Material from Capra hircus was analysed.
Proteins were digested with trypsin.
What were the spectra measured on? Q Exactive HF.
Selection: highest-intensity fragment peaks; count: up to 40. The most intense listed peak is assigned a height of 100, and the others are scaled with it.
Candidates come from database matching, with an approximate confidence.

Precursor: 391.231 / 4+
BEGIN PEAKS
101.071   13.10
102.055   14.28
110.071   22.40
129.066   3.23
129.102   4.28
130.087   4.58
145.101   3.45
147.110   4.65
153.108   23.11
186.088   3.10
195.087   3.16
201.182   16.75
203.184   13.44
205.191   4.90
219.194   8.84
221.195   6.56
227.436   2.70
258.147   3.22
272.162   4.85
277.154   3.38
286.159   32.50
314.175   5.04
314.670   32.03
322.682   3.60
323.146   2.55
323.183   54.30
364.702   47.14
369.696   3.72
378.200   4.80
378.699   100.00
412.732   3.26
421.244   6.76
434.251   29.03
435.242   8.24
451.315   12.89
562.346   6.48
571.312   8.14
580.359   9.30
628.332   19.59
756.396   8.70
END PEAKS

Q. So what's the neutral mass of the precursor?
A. A neutral mass of 1560.895 Da follows from (m/z − 1.00728) × 4.

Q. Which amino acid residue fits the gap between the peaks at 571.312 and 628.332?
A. Observed 57.020, residue mass 57.021, matched to glycine (G).

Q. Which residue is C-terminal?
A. Lysine, written K.

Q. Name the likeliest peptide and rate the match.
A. (+304.21)-EHGQLIEK(+304.21)
Confidence in the match: almost certain

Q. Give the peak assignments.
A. Q immonium = 101.071 | E immonium = 102.055 | H immonium = 110.071 | GQ internal = 186.088 | HG internal = 195.087 | b2-H2O++ = 277.154 | b2++ = 286.159 | b3++ = 314.670 | HGQ internal = 323.146 | b4-H2O++ = 369.696 | b4++ = 378.699 | b1 = 434.251 | b5++ = 435.242 | y1 = 451.315 | y2-H2O = 562.346 | b2 = 571.312 | y2 = 580.359 | b3 = 628.332 | b4 = 756.396

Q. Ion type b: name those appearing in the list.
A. b1, b2, b3, b4 and b5.

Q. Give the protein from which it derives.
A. Exportin-1 (XPO1, A0A452F3H8), residues 332 to 339; it is shared, with other genes numbering 1.

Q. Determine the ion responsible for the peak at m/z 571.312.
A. The signal at m/z 571.312 corresponds to b2, namely the first 2 residues (EH), charge 1+.

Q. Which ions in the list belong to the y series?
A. y1 and y2.